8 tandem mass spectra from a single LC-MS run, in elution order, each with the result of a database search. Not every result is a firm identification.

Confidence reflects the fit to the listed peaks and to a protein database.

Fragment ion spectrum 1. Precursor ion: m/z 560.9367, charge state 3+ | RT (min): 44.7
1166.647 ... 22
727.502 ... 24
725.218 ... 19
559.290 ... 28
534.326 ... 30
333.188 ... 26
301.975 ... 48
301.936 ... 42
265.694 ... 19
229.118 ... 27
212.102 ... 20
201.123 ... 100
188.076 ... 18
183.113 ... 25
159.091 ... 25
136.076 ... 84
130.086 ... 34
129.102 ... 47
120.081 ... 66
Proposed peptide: DLTDSIAAGNYPEWK via the M+1 peak - 0.60
Peak assignments:
1166.647 ... 22 unknown
727.502 ... 24 unknown
725.218 ... 19 unknown
559.290 ... 28 y4
534.326 ... 30 unknown
333.188 ... 26 y2
301.975 ... 48 unknown
301.936 ... 42 unknown
265.694 ... 19 unknown
229.118 ... 27 b2
212.102 ... 20 unknown
201.123 ... 100 a2
188.076 ... 18 unknown
183.113 ... 25 unknown
159.091 ... 25 immonium W
136.076 ... 84 immonium Y
130.086 ... 34 y1-NH3
129.102 ... 47 y1-H2O
120.081 ... 66 unknown

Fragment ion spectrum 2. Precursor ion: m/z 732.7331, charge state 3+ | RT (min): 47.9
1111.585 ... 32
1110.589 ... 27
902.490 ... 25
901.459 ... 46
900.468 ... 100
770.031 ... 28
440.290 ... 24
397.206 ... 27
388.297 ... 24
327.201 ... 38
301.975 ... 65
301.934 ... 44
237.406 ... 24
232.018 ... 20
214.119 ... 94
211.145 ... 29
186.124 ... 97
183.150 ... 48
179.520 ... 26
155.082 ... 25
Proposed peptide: NVIIATGSEVTPIPGIEIDEK via the M+1 peak - 0.90
Molecular formula: C97H163N23O34; Explained intensity: 64%
Peak assignments:
1111.585 ... 32 y10 isotope
1110.589 ... 27 y10
902.490 ... 25 unknown
901.459 ... 46 unknown
900.468 ... 100 y8
770.031 ... 28 unknown
440.290 ... 24 b4
397.206 ... 27 internal-PGIE
388.297 ... 24 unknown
327.201 ... 38 b3
301.975 ... 65 unknown
301.934 ... 44 unknown
237.406 ... 24 unknown
232.018 ... 20 unknown
214.119 ... 94 b2
211.145 ... 29 internal-PI
186.124 ... 97 a2
183.150 ... 48 internal-PI-CO
179.520 ... 26 unknown
155.082 ... 25 internal-PG

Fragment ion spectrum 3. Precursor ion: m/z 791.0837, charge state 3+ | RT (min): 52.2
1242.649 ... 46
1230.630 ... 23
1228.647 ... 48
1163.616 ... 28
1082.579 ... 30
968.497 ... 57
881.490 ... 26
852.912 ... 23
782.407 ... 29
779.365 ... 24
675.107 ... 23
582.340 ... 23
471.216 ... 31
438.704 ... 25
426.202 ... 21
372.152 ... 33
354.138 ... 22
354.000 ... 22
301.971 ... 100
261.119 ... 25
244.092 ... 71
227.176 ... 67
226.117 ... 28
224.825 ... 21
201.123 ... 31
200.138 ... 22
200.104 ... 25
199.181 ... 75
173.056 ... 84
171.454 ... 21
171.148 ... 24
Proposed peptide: DGAQVVVESTGVFLSVEAAGGHLK via the M+1 peak - 0.90
Molecular formula: C104H168N28O35; Explained intensity: 40%
Peak assignments:
1242.649 ... 46 unknown
1230.630 ... 23 unknown
1228.647 ... 48 y12
1163.616 ... 28 unknown
1082.579 ... 30 unknown
968.497 ... 57 y10
881.490 ... 26 y9
852.912 ... 23 unknown
782.407 ... 29 y8
779.365 ... 24 unknown
675.107 ... 23 unknown
582.340 ... 23 y6
471.216 ... 31 b5
438.704 ... 25 unknown
426.202 ... 21 unknown
372.152 ... 33 b4
354.138 ... 22 b4-H2O
354.000 ... 22 unknown
301.971 ... 100 unknown
261.119 ... 25 unknown
244.092 ... 71 b3
227.176 ... 67 unknown
226.117 ... 28 unknown
224.825 ... 21 unknown
201.123 ... 31 unknown
200.138 ... 22 unknown
200.104 ... 25 internal-AAG
199.181 ... 75 unknown
173.056 ... 84 b2
171.454 ... 21 unknown
171.148 ... 24 unknown

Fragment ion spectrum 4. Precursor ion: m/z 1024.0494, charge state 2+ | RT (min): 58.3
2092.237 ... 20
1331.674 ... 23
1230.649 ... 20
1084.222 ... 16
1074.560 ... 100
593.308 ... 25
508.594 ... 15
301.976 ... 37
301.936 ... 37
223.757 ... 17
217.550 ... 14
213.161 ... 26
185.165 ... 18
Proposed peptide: VLLQDFTGVPAVVDLAAM(+31.99)R - 0.35
Peak assignments:
2092.237 ... 20 unknown
1331.674 ... 23 unknown
1230.649 ... 20 y12
1084.222 ... 16 unknown
1074.560 ... 100 y10
593.308 ... 25 y5
508.594 ... 15 unknown
301.976 ... 37 unknown
301.936 ... 37 unknown
223.757 ... 17 unknown
217.550 ... 14 unknown
213.161 ... 26 b2
185.165 ... 18 a2

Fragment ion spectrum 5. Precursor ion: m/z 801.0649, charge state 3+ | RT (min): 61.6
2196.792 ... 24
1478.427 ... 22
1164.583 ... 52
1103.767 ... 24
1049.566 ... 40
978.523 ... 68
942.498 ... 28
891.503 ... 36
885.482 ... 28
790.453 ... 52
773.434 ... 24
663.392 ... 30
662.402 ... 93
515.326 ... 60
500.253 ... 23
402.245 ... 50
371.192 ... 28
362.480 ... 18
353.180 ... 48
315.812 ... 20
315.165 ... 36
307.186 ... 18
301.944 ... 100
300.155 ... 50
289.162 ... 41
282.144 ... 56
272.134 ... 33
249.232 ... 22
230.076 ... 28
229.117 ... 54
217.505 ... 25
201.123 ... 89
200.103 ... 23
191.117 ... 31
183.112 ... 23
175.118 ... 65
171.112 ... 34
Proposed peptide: EVAAFAQFGSDLDASTQFLLNR via the M+1 peak - 0.95
Molecular formula: C107H162N28O35; Explained intensity: 65%
Peak assignments:
2196.792 ... 24 unknown
1478.427 ... 22 unknown
1164.583 ... 52 unknown
1103.767 ... 24 unknown
1049.566 ... 40 y9
978.523 ... 68 y8
942.498 ... 28 unknown
891.503 ... 36 y7
885.482 ... 28 unknown
790.453 ... 52 y6
773.434 ... 24 y6-NH3
663.392 ... 30 unknown
662.402 ... 93 y5
515.326 ... 60 y4
500.253 ... 23 b5-H2O
402.245 ... 50 y3
371.192 ... 28 b4
362.480 ... 18 unknown
353.180 ... 48 b4-H2O
315.812 ... 20 unknown
315.165 ... 36 unknown
307.186 ... 18 unknown
301.944 ... 100 unknown
300.155 ... 50 b3
289.162 ... 41 y2
282.144 ... 56 b3-H2O
272.134 ... 33 y2-NH3
249.232 ... 22 unknown
230.076 ... 28 unknown
229.117 ... 54 b2
217.505 ... 25 unknown
201.123 ... 89 a2
200.103 ... 23 internal-AQ
191.117 ... 31 unknown
183.112 ... 23 unknown
175.118 ... 65 y1
171.112 ... 34 internal-VA

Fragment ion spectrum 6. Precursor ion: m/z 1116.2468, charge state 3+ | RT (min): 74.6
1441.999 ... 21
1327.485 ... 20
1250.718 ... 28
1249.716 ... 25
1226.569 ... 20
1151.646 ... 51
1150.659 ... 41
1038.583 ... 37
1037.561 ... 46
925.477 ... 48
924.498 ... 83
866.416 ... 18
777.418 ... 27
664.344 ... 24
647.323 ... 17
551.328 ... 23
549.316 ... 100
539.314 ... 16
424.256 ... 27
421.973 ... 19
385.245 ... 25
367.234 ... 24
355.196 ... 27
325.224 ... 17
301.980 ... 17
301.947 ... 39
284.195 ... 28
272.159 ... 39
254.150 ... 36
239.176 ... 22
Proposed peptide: VALTGLTIAEYFRDDEGQDVLLFIDNIFR via the M+3 peak - 0.85
Molecular formula: C153H235N37O47; Explained intensity: 59%
Peak assignments:
1441.999 ... 21 unknown
1327.485 ... 20 unknown
1250.718 ... 28 y10 isotope
1249.716 ... 25 y10
1226.569 ... 20 unknown
1151.646 ... 51 unknown
1150.659 ... 41 y9
1038.583 ... 37 unknown
1037.561 ... 46 y8
925.477 ... 48 unknown
924.498 ... 83 y7
866.416 ... 18 unknown
777.418 ... 27 y6
664.344 ... 24 y5
647.323 ... 17 y5-NH3
551.328 ... 23 unknown
549.316 ... 100 y4
539.314 ... 16 unknown
424.256 ... 27 b5-H2O
421.973 ... 19 unknown
385.245 ... 25 b4
367.234 ... 24 b4-H2O
355.196 ... 27 unknown
325.224 ... 17 unknown
301.980 ... 17 unknown
301.947 ... 39 unknown
284.195 ... 28 b3
272.159 ... 39 internal-LTG
254.150 ... 36 internal-LTG-H2O
239.176 ... 22 unknown

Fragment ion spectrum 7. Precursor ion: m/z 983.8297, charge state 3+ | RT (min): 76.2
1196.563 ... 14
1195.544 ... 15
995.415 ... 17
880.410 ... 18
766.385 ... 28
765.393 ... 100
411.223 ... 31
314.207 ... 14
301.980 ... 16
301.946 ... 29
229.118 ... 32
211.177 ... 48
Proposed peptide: DLVTLLYETSLLTSGFSLDDPSSFATR via the M+1 peak - 0.60
Peak assignments:
1196.563 ... 14 unknown
1195.544 ... 15 y11
995.415 ... 17 unknown
880.410 ... 18 y8
766.385 ... 28 unknown
765.393 ... 100 y7
411.223 ... 31 b4-H2O
314.207 ... 14 internal-LVT
301.980 ... 16 unknown
301.946 ... 29 unknown
229.118 ... 32 b2
211.177 ... 48 unknown

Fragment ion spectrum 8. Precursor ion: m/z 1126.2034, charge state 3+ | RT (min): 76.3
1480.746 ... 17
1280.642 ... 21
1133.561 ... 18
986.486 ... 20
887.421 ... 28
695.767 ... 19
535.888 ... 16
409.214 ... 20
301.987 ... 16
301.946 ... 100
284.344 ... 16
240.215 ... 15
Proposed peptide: DGYWAWFAGNLASGGAAGAASLFFVYSLDYAR via the M+2 peak - 0.55
Peak assignments:
1480.746 ... 17 y12
1280.642 ... 21 y10
1133.561 ... 18 y9
986.486 ... 20 y8
887.421 ... 28 y7
695.767 ... 19 unknown
535.888 ... 16 unknown
409.214 ... 20 y3
301.987 ... 16 unknown
301.946 ... 100 unknown
284.344 ... 16 unknown
240.215 ... 15 unknown

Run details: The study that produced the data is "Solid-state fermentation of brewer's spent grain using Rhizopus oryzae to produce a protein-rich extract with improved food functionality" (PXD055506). Species listed for the study: Hordeum vulgare and Rhizopus arrhizus. Brewer's spent grain, a brewing side stream, was fermented in solid state with the edible fungus Rhizopus oryzae to make a protein-rich extract for food use. Proteomics characterised the protein composition of raw and fermented spent grain and of protein extracts made from fermented and non-fermented grain, including different fermentation times. Proteins extracted in iST PreOmics Lyse buffer with focused ultrasonication, digested with the iST PreOmics kit; LC-MS/MS on a Q Exactive HF. Experimental condition: treatment: solid-state fermentation with Rhizopus oryzae. Protease: trypsin. Fragmentation: HCD; instrument: Q Exactive HF.